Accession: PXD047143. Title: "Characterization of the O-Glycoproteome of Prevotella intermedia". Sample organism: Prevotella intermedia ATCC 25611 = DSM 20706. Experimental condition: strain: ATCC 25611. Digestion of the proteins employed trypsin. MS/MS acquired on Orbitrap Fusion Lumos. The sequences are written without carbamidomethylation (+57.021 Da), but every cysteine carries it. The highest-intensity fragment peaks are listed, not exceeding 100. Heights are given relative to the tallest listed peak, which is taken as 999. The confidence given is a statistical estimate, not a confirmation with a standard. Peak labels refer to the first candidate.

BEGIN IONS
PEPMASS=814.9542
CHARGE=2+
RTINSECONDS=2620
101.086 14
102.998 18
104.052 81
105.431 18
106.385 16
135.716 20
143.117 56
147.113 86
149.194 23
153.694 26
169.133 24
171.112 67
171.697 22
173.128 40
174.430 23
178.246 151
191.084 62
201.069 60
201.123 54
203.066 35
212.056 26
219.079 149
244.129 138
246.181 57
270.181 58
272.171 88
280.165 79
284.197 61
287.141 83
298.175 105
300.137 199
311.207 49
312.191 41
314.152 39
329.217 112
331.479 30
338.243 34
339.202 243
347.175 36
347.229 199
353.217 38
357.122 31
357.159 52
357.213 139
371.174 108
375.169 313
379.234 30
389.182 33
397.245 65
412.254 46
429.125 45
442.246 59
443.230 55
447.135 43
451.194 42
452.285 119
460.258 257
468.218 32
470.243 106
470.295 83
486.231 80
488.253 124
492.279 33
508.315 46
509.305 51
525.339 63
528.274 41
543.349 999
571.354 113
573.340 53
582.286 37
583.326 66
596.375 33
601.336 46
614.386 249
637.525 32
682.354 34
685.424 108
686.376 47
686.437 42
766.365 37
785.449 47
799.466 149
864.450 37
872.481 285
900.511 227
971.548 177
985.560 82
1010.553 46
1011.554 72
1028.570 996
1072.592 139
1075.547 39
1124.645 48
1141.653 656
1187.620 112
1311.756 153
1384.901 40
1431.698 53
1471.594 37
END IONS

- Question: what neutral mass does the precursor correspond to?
  1627.894 Da, from (m/z − 1.00728) × 2.

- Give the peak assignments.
  104.05	M immonium
143.12	internal GI-CO
147.11	y_1
171.11	internal GI
173.13	internal VT-CO
191.08	a_2
201.07	b_2-H2O
201.12	internal VT
219.08	b_2
244.13	internal SVG
246.18	y_2
270.18	internal VGI
280.17	internal PVT-H2O
284.20	internal GIL
298.18	internal PVT
300.14	b_3-H2O
329.22	y_3-H2O
339.20	internal AAPV
347.18	a_4
347.23	y_3
357.16	b_4-H2O
357.21	internal SVGI
375.17	b_4
397.25	internal PVTV
442.25	y_9-NH3²⁺
460.26	a_5
470.24	b_5-H2O
488.25	b_5
525.34	y_5-H2O
543.35	y_5
573.34	a_6
583.33	b_6-H2O
596.38	y_6-H2O
601.34	b_6
614.39	y_6
685.42	y_7
799.47	y_8
900.51	y_9
971.55	y_10
1010.55	y_11-H2O
1011.55	y_11-NH3
1028.57	y_11
1141.65	y_12
1311.76	y_14

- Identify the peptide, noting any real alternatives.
  * MSVGILGATNAAPVTVK (99%)